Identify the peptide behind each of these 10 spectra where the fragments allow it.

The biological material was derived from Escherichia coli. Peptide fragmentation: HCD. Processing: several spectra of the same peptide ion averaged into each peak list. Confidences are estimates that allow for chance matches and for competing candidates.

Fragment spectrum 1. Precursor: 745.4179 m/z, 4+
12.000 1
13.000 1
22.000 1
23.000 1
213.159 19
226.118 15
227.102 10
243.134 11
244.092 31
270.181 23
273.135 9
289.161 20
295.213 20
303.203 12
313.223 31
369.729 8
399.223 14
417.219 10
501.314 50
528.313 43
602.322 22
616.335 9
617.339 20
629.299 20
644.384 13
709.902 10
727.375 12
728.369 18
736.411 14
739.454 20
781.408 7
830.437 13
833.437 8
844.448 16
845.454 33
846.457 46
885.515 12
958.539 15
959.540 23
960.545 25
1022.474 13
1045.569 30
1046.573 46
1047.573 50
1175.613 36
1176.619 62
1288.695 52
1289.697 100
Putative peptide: VILEGRKPGLTLGIGC[Carbamidomethyl]ETAQFPLPQVGK
Est. probability: 0.60
Ion assignments: b2 at 213.159, y3 at 303.203, y7(2+) at 369.729, y5 at 528.313, y8 at 885.515, b20(2+) at 1047.573

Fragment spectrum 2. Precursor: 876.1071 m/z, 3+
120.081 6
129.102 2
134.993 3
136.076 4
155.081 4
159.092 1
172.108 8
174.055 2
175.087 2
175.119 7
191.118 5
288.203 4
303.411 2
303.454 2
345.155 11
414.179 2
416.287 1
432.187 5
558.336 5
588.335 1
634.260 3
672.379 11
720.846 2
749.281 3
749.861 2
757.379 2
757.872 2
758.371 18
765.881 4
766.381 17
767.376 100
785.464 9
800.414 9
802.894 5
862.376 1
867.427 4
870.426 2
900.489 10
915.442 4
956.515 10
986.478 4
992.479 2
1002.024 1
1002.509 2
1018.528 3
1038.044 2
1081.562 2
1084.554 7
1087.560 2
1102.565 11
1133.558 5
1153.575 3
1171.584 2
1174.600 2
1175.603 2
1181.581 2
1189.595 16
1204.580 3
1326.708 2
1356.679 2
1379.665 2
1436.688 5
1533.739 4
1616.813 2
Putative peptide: VKDM[Oxidation]QISTVYLQAFADPDGDGLVK
Est. probability: 0.90
Calculated monoisotopic mass: 2625.2996 Da | Bond coverage: 9 of 23 | Order not fixed by the main ion series: V1-V9, L11-Q12, P17-D18, G19-D20, G21-K24
Ion assignments: imm F at 120.081, y1-H2O at 129.102, imm Y at 136.076, y4 at 416.287, y6 at 588.335, y8 at 800.414, precursor-NH3(3+) at 870.426, y9 at 915.442, y10 at 986.478, b9 at 1018.528, y11 at 1133.558, b10 at 1181.581, y12 at 1204.580

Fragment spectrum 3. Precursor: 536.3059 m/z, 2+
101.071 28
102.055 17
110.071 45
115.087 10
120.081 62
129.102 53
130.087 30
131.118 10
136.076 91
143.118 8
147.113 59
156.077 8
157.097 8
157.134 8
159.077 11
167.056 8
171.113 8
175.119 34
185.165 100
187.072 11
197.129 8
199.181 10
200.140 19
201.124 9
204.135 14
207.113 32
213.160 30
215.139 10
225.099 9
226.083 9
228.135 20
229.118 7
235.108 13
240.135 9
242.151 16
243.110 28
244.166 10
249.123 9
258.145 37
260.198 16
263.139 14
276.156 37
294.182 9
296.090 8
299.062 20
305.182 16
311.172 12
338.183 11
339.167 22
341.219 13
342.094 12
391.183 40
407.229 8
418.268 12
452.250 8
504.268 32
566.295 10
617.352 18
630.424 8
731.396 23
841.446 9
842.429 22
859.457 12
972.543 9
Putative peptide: VLQNLLDEK
Est. probability: 0.99
Calculated monoisotopic mass: 1070.5972 Da | Bond coverage: 8 of 8 | Order not fixed by the main ion series: none
Ion assignments: imm Q at 101.071, imm E at 102.055, y1-H2O at 129.102, y1-NH3 at 130.087, y1 at 147.113, a2 at 185.165, b2 at 213.160, y2-H2O at 258.145, y2 at 276.156, b3 at 341.219, y3 at 391.183, y4 at 504.268, y5 at 617.352, y6 at 731.396, y7-H2O at 841.446, y7-NH3 at 842.429, y7 at 859.457, y8 at 972.543

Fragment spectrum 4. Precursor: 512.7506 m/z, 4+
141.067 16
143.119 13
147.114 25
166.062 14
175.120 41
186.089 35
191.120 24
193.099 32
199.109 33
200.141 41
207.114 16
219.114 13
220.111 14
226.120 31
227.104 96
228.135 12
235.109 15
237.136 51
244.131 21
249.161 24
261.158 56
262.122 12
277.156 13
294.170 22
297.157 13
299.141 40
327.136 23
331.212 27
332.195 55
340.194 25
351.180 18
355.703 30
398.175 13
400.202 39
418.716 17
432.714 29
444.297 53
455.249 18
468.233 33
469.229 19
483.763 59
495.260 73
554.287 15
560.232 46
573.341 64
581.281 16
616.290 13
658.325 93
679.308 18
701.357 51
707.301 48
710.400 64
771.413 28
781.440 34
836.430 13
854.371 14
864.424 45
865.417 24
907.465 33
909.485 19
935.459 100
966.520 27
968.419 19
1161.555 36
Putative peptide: VHYC[Carbamidomethyl]FFN[Deamidated]LGGAAHEIGVR
Est. probability: 0.99
Calculated monoisotopic mass: 2046.9734 Da | Bond coverage: 13 of 17 | Order not fixed by the main ion series: V1-H2, N7-L8, G10-A11, G16-V17
Ion assignments: y1 at 175.120, int. GGA at 186.089, int. LGG at 228.135, b2 at 237.136, y3 at 331.212, y6(2+) at 355.703, b3 at 400.202, y4 at 444.297, y9(2+) at 455.249, y10(2+) at 483.763, b4 at 560.232, y5 at 573.341, a5 at 679.308, b5 at 707.301, y6 at 710.400, y7 at 781.440, b6 at 854.371, y10 at 966.520

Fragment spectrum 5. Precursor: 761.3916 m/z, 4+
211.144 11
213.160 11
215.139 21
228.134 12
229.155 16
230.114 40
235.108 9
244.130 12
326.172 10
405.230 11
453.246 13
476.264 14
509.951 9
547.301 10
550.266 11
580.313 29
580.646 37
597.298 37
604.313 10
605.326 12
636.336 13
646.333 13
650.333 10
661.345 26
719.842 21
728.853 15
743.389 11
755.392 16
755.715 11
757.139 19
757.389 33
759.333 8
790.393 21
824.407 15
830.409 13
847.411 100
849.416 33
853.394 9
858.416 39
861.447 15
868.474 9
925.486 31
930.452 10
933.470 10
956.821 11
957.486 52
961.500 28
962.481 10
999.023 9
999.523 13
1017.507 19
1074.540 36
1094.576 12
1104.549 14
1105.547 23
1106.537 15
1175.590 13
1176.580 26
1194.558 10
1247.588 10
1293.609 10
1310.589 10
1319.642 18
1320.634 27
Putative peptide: VIWAYGEKEGLQFTLFRPFNWMGPR
Est. probability: 0.60
Next best: AVFPSLDNFKYLDKHYVFNVGGNELR, probability 0.05
Ion assignments (top candidate): b2 at 213.160, y5 at 646.333, precursor-NH3(4+) at 757.139, precursor-NH3(4+) iso1 at 757.389, y21(3+) at 858.416, b15(2+) at 868.474, b8-NH3 at 930.452, b16-NH3(2+) at 933.470, b24(3+) at 956.821

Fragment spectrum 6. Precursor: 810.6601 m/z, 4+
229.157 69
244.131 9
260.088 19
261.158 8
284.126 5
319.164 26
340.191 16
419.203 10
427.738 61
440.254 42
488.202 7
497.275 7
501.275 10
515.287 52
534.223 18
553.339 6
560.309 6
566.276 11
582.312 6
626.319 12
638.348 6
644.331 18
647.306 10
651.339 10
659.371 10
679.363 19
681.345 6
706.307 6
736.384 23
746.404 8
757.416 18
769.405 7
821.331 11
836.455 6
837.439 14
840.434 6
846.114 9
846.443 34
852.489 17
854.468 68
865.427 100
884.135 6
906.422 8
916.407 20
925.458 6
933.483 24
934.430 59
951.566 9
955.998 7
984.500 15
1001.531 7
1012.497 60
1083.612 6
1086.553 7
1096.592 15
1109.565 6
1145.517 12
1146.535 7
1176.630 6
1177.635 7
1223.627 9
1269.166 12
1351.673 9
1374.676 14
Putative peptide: VM[Oxidation]GTRSGDIDPAIIFHLHDTLGMSVDAINK
Est. probability: 0.90
Calculated monoisotopic mass: 3238.6115 Da | Bond coverage: 11 of 29 | Order not fixed by the main ion series: V1-I9, I14-H16, L17-L21, G22-M23, D26-I28, N29-K30
Ion assignments: y2-NH3 at 244.131, int. SGD at 260.088, y2 at 261.158, int. DPA at 284.126, y10-H2O(2+) at 515.287, y5 at 560.309, y11-NH3(2+) at 566.276, y6 at 659.371, y7 at 746.404, y14(2+) at 757.416, b21(3+) at 769.405, b9-NH3 at 916.407, b9 at 933.483, y9 at 934.430, y17(2+) at 955.998, y18(2+) at 1012.497, y20(2+) at 1096.592, b11 at 1145.517, b11 iso1 at 1146.535

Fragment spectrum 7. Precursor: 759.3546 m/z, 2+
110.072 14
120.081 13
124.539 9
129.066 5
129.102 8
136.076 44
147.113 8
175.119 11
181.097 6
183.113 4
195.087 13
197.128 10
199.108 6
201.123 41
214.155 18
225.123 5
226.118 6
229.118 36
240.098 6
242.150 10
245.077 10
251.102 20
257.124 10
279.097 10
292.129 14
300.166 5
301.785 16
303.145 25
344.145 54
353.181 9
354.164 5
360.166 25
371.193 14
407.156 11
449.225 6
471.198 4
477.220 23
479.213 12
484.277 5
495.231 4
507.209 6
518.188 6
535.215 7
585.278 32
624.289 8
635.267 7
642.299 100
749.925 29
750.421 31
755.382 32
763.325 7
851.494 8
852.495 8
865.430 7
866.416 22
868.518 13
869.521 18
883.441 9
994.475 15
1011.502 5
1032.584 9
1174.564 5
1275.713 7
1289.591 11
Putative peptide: VEDYQQIGPQGHF
Est. probability: 0.99
Calculated monoisotopic mass: 1516.6947 Da | Bond coverage: 9 of 12 | Order not fixed by the main ion series: V1-E2, P9-Q10, H12-F13
Ion assignments: imm H at 110.072, imm F at 120.081, imm Y at 136.076, int. GH at 195.087, a2 at 201.123, int. QI-CO at 214.155, int. PQ at 226.118, b2 at 229.118, int. QI at 242.150, int. ED at 245.077, int. DY-CO at 251.102, int. QQ at 257.124, int. DY at 279.097, int. YQ at 292.129, y2 at 303.145, b3 at 344.145, y3 at 360.166, int. DYQ at 407.156, y4-NH3 at 471.198, a4 at 479.213, b4 at 507.209, int. DYQQ at 535.215, y5 at 585.278, b5 at 635.267, y6 at 642.299, y7 at 755.382, b6 at 763.325, y8-NH3 at 866.416, y8 at 883.441, y9-NH3 at 994.475, y9 at 1011.502, y10 at 1174.564, y11 at 1289.591

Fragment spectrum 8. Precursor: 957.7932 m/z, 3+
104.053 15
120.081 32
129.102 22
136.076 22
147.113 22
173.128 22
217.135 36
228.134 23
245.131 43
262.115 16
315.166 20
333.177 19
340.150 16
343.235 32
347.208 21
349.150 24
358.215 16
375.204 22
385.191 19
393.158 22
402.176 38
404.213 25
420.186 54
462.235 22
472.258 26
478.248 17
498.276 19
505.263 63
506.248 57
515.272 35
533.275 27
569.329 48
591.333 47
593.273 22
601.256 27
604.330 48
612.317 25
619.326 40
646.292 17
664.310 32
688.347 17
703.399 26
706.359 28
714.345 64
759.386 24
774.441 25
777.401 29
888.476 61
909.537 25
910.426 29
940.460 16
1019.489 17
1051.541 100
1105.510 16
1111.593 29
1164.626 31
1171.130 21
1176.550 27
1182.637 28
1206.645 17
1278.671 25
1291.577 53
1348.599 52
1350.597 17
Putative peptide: VGAMRPSTSMSADGPFN[Deamidated]LYNAVVTAADK
Est. probability: 0.99
Calculated monoisotopic mass: 2870.3579 Da | Bond coverage: 16 of 27 | Order not fixed by the main ion series: V1-A3, M4-R5, P6-S11, P15-N17, A26-D27
Ion assignments: imm M at 104.053, imm F at 120.081, a2 at 129.102, imm Y at 136.076, y1 at 147.113, int. PF-CO at 217.135, b3 at 228.134, int. PF at 245.131, y3-H2O at 315.166, y3 at 333.177, int. YNA at 349.150, y4 at 404.213, int. LYNA at 462.235, y5 at 505.263, b5 at 515.272, y6 at 604.330, b13(2+) at 646.292, y7 at 703.399, y8 at 774.441, y9 at 888.476, y10 at 1051.541, b11 at 1105.510, y11 at 1164.626, b12 at 1176.550, b13 at 1291.577, b14 at 1348.599

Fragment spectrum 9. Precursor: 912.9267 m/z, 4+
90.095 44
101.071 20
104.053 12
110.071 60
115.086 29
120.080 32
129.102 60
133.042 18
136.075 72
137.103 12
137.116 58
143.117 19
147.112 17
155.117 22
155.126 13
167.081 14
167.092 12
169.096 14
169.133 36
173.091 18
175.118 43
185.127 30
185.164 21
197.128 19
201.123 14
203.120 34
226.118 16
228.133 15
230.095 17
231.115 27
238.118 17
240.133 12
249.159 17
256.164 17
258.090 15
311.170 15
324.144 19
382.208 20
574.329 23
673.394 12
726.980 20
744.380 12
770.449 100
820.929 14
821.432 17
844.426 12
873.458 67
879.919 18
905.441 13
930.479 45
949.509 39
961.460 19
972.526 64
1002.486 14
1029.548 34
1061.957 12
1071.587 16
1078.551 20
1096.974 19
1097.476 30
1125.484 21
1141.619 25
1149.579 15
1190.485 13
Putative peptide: VMLNEKESAPQLC[Carbamidomethyl]HHC[Carbamidomethyl]EDAPC[Carbamidomethyl]AVVCPVNAITR
Est. probability: 0.90
Calculated monoisotopic mass: 3647.6775 Da | Bond coverage: 12 of 31 | Order not fixed by the main ion series: V1-M2, L3-E7, S8-A9, P10-D18, P20-A22, N28-T31
Ion assignments: imm Q at 101.071, imm M at 104.053, imm H at 110.071, imm C(cam) at 133.042, y1 at 175.118, a2 at 203.120, b2 at 231.115, int. PVN at 311.170, int. PVNA at 382.208, y5 at 574.329, y6 at 673.394, b18(3+) at 726.980, y7 at 770.449, b7 at 844.426, y8 at 873.458, y9 at 972.526, b9 at 1002.486, y10 at 1071.587, b19(2+) at 1125.484

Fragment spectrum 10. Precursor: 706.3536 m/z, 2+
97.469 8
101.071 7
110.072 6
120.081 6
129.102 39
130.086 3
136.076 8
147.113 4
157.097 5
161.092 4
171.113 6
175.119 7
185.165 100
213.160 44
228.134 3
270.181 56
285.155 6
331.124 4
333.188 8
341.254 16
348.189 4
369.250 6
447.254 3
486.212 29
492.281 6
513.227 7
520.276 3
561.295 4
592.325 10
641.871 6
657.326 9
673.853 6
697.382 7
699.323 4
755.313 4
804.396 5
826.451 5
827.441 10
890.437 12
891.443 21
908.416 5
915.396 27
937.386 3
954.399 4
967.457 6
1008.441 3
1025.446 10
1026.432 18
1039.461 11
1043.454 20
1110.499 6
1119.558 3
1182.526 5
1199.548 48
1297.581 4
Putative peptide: VIGVQSENVHGMAA
Est. probability: 0.99
Calculated monoisotopic mass: 1410.6925 Da | Bond coverage: 7 of 13 | Order not fixed by the main ion series: V1-I2, S6-E7, N8-V9, H10-M12
Ion assignments: imm Q at 101.071, imm H at 110.072, int. GV-CO at 129.102, int. GV at 157.097, y2 at 161.092, int. IG at 171.113, a2 at 185.165, b2 at 213.160, int. VQ at 228.134, b3 at 270.181, int. GVQ at 285.155, int. SEN at 331.124, a4 at 341.254, b4 at 369.250, y5 at 486.212, y10-H2O(2+) at 513.227, y7 at 699.323, y9 at 915.396, y10-H2O at 1025.446, y10-NH3 at 1026.432, y10 at 1043.454, y12-NH3 at 1182.526, y12 at 1199.548